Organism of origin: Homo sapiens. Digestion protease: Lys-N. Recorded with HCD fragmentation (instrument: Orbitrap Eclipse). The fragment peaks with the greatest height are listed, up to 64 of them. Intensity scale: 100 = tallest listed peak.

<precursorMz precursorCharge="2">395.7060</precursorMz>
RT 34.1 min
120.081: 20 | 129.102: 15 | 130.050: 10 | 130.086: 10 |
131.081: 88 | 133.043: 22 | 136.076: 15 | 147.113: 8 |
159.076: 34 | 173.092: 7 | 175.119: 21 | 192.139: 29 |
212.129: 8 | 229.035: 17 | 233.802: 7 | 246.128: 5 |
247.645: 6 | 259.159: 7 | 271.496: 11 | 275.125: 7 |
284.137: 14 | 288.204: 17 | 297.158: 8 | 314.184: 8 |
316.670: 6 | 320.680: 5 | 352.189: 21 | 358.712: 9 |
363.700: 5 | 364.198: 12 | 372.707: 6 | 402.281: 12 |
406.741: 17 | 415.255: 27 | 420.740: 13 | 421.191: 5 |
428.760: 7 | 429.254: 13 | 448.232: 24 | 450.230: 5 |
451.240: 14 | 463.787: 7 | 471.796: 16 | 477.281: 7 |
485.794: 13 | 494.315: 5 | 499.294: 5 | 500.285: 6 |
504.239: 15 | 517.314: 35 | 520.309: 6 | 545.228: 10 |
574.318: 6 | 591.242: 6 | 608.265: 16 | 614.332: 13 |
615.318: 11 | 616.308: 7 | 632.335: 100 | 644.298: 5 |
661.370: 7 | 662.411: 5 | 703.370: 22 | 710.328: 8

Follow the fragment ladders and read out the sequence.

Precursor record: m/z 395.7060 | charge 2+ | neutral mass 789.397 Da.

Starting from water plus a proton (19.018), the y series reads from the C-terminus:
y1 147.113: +128.095 = K
y3 402.281: +255.168 = a gap (could be R + V, in either order)
y5 632.335: +230.054 = a mass that would fit D + D
y6 703.370: +71.035 = A
From the final y ion to the full peptide (MH+): 87.03 = S

b ions read from the N-terminal end; the starting point is a proton (1.007):
b2 159.076: +158.069 = a gap (could be A + S, or G + T, in either order)
b ion 545.228: +386.152 = a gap that this step does not resolve
b ion 644.298: +99.070 = V
Going from the last b ion to the whole peptide (MH+ minus water): 128.10 = K

From b 545.228, y 402.281 and the neutral mass: 156.10 = R

Combined: SA(230.054 Da)RVK. These steps give only the mass of each gap.

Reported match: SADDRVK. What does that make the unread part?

The gap of 230.054 is DD, calculated 230.054.
Peptide mass: 789.398 Da (calculated).

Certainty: 99%
Identified fragments: 129.102 [y_1-18], 130.086 [y_1-17], 131.081 [a_2], 147.113 [y_1], 159.076 [b_2], 259.159 [y_4^2], 316.670 [y_5^2], 352.189 [y_6^2], 402.281 [y_3], 499.294 [y_4-18], 500.285 [y_4-17], 545.228 [b_5], 632.335 [y_5], 644.298 [b_6], 703.370 [y_6]